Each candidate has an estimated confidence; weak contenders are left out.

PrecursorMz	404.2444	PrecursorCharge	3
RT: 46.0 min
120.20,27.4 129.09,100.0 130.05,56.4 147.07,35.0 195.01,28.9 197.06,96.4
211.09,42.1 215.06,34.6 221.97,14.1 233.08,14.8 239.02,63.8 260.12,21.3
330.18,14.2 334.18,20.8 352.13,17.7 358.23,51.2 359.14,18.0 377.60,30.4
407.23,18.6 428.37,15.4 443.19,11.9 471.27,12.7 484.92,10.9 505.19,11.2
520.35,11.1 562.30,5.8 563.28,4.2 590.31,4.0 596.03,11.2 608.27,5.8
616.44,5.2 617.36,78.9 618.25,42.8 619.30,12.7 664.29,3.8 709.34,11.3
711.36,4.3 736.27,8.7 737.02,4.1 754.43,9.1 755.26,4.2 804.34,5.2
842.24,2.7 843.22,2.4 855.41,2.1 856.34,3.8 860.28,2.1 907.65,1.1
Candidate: EIITHPLFIK
P(correct): 99%
PTMs: none
Theoretical neutral mass: 1209.7121 Da
Protein: Propionyl-CoA carboxylase alpha chain, mitochondrial (pcca.L, A0A1L8HH71)
Location: 483-492
Measured neutral mass: 1209.711 Da
Residues whose order the peaks leave open: E1-I2
Explained peaks:
| m/z | ion |
|---|---|
| 147.07 | y1+ |
| 260.12 | y2+ |
| 407.23 | y3+ |
| 520.35 | y4+ |
| 617.36 | y5+ |
| 754.43 | y6+ |
| 377.60 | y6++ |
| 855.41 | y7+ |
| 428.37 | y7++ |
| 484.92 | y8++ |
| 804.34 | b7+ |
| 129.09 | y1-H2O+ |
| 215.06 | a2+ |
| 120.20 | Imm-F |
| 755.26 | y6+ 13C |

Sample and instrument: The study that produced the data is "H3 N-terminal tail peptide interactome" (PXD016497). The sample analysed here came from Xenopus laevis. The sample: material: egg extract; extract: biotinylated H3.3 N-terminal tail peptide pull-down, streptavidin beads. Digestion of the proteins employed trypsin. MS instrument: Orbitrap Fusion | fragmentation: HCD. Low-resolution MS/MS; allow 0.5 m/z on fragment masses.